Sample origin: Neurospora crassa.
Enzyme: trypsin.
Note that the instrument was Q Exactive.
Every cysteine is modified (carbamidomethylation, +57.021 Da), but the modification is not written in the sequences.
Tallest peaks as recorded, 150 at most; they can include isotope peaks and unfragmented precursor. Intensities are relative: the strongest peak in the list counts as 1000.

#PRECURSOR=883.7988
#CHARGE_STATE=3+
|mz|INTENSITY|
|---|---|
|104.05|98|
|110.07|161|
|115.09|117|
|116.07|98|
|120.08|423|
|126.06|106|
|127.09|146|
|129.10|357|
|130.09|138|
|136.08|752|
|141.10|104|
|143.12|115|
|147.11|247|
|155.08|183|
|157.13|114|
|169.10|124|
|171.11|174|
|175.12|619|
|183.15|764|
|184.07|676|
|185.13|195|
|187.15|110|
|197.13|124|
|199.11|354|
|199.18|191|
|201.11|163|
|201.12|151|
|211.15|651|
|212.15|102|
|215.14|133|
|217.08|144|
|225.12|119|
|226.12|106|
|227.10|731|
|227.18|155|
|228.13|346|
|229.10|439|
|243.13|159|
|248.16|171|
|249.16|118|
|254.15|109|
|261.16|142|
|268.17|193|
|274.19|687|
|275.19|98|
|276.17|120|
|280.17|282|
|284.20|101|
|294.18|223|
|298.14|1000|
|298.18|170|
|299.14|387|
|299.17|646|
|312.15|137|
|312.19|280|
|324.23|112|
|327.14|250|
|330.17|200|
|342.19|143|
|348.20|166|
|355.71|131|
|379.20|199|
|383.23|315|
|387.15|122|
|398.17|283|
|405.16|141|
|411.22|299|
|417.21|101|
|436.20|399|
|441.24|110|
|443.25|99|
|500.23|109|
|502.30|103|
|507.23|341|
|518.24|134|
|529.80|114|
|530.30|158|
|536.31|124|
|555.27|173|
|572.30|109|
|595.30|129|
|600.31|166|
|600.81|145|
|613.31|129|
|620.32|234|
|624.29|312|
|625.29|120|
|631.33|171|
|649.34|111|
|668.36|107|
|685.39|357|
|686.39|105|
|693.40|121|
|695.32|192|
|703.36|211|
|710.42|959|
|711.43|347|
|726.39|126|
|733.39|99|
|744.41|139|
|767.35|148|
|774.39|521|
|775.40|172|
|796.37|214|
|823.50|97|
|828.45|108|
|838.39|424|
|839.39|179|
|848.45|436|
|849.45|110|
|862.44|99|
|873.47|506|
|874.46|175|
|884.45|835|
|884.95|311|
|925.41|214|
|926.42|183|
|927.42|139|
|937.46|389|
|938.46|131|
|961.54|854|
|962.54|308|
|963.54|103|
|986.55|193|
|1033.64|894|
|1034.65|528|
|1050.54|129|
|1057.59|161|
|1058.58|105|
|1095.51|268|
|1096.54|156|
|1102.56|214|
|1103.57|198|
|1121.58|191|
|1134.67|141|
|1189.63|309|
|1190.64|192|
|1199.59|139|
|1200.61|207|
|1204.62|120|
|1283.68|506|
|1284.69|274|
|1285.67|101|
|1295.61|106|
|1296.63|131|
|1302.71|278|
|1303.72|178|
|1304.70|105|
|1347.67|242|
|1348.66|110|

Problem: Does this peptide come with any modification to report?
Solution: Yes. Modification entry: oxidation on M19.

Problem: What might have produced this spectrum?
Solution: KGDTVAIYLPMIPEAIVAM(+15.99)LACTR [very strong]

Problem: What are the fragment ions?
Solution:
ion	m/z
immonium M	104.05
immonium Y	136.08
b2-NH3	169.10
y1	175.12
y2	276.17
int VAI	284.20
int PEA	298.14
int LPM	342.19
int AIY	348.20
int IPEA	411.22
y3	436.20
y4	507.23
b10 2+	529.80
b6-NH3	555.27
b6	572.30
y5	620.32
b7-NH3	668.36
b7	685.39
b7 isotope	686.39
y6-CH4SO	703.36
y6	767.35
y7-CH4SO	774.39
y7	838.39
y7 isotope	839.39
b8	848.45
b8 isotope	849.45
y8-CH4SO	873.47
y8-CH4SO isotope	874.46
y8	937.46
y8 isotope	938.46
b9	961.54
b9 isotope	962.54
b9 2nd isotope	963.54
y9-CH4SO	986.55
y9	1050.54
b10	1058.58
y10	1121.58
b11	1189.63
b11 isotope	1190.64
y12-CH4SO	1283.68
y12-CH4SO isotope	1284.69
b12-NH3	1285.67
b12	1302.71
b12 isotope	1303.72
y12	1347.67

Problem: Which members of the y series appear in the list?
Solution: y1, y2, y3, y4, y5, y6, y7, y8, y9, y10 and y12.

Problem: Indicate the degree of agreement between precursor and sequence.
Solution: theoretical_mz=883.7986; error=+0.2 ppm.

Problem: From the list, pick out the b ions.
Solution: b6, b7, b8, b9, b10, b11 and b12.

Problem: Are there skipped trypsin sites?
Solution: The count is 1, after K1.